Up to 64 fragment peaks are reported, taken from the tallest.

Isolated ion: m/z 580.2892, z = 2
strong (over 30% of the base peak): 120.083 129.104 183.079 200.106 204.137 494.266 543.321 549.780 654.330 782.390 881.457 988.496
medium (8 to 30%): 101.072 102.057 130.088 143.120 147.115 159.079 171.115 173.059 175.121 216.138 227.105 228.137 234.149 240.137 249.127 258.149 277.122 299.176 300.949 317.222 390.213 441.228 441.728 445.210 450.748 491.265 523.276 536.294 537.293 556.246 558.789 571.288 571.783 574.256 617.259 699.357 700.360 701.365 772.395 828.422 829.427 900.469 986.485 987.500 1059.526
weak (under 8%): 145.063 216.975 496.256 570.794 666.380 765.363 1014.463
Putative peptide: [+43.0058]-ESKNDPELGK [85%]
Mods: carbamylation on the N-terminus | Precursor mass error: +10.5 ppm | Intensity explained: 32% | Bonds covered: 7 of 9 | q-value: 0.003 | Order not shown by the fragments: N4-D5, P6-E7
Annotation: 102.057 E immonium | 129.104 y1-H2O | 130.088 y1-NH3 | 145.063 a1 | 147.115 y1 | 173.059 b1 | 204.137 y2 | 317.222 y3 | 445.210 internal SKND | 450.748 y8²⁺ | 494.266 y9²⁺ | 543.321 y5 | 571.288 parent-H2O²⁺ | 571.783 parent-NH3²⁺ | 617.259 b5 | 772.395 y7

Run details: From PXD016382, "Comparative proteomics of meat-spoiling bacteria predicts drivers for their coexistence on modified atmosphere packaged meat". Recorded for this sample: material: bacterial cells; medium: meat simulation medium; time: exponential growth phase. The digesting enzyme was trypsin. Setup: Q Exactive HF-X, HCD.